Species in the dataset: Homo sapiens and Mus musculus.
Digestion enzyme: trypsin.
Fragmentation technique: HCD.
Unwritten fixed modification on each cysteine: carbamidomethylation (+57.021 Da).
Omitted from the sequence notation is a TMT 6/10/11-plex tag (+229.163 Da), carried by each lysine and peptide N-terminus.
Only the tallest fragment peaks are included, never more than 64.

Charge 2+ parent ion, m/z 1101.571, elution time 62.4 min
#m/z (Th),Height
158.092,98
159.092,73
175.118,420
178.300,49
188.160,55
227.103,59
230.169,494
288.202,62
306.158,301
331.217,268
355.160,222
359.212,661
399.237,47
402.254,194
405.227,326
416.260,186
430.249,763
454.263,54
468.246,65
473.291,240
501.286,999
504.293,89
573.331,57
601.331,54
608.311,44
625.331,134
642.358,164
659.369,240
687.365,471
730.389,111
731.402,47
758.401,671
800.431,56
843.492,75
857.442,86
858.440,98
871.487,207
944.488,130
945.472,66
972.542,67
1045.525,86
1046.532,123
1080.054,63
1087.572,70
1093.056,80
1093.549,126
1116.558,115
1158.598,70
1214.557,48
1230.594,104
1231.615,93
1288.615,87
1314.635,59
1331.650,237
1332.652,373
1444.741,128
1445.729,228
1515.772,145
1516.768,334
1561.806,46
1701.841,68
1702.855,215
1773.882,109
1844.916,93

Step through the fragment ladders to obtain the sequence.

The precursor at m/z 1101.571, charge 2+, has a neutral mass of 2201.127 Da.

y-ion ladder, read starting at the C-terminus, from H2O plus a proton (19.018):
y1 175.118: +156.100 = R
y2 288.202: +113.084 = L/I
y3 416.260: +128.058 = Q
y5 642.358: +226.098 = perhaps E + P (order unknown)
y7 800.431: +158.073 = perhaps A + S, or G + T (order unknown)
y8 857.442: +57.011 = G
y10 1045.525: +188.083 = perhaps S + T (order unknown)
y11 1116.558: +71.033 = A
y12 1230.594: +114.036 = N
y13 1331.650: +101.056 = T
y14 1444.741: +113.091 = L/I
y15 1515.772: +71.031 = A
y16 1701.841: +186.069 = W
Gap between the last y ion and the whole peptide (MH+): 500.29 = perhaps D + R, after taking off the terminal +229.16 (order unknown)

Reading from the N-terminal end, the b series starts at a proton (1.007):
b1 359.212: +358.205 = E with the terminal +229.16
b2 430.249: +71.037 = A
b3 501.286: +71.037 = A
b4 687.365: +186.079 = W
b5 758.401: +71.036 = A
b6 871.487: +113.086 = L/I
b7 972.542: +101.055 = T

These singly charged ions give only part of the sequence: EAAWALTNA[188.083 Da]G[158.073 Da][226.098 Da]QLR. I and L are not distinguished.

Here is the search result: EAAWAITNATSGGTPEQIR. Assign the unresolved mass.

Gap 188.083 -> TS (188.080)
Gap 158.073 -> GT (158.069)
Gap 226.098 -> PE (226.095)
Calculated mass 2201.128 Da; observed 2201.127 Da.

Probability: 99%
Peak identities: y1+ 175.118; y2+ 288.202; y3+ 416.260; y5+ 642.358; y7+ 800.431; y8+ 857.442; y10+ 1045.525; y11+ 1116.558; y12+ 1230.594; y13+ 1331.650; y14+ 1444.741; y15+ 1515.772; y16+ 1701.841; b1+ 359.212; b2+ 430.249; b3+ 501.286; b4+ 687.365; b5+ 758.401; b6+ 871.487; b7+ 972.542; y1-NH3+ 158.092; y3-NH3+ 399.237; y5-NH3+ 625.331; y13-NH3+ 1314.635; a1+ 331.217; a2+ 402.254; a3+ 473.291; a4+ 659.369; a6+ 843.492; parent-NH3++ 1093.056; internal PE 227.103; internal PEQ 355.160; internal PEQI 468.246; imm W 159.092; cleaved tag 230.169; parent-NH3++ M+1 1093.549; y13+ M+1 1332.652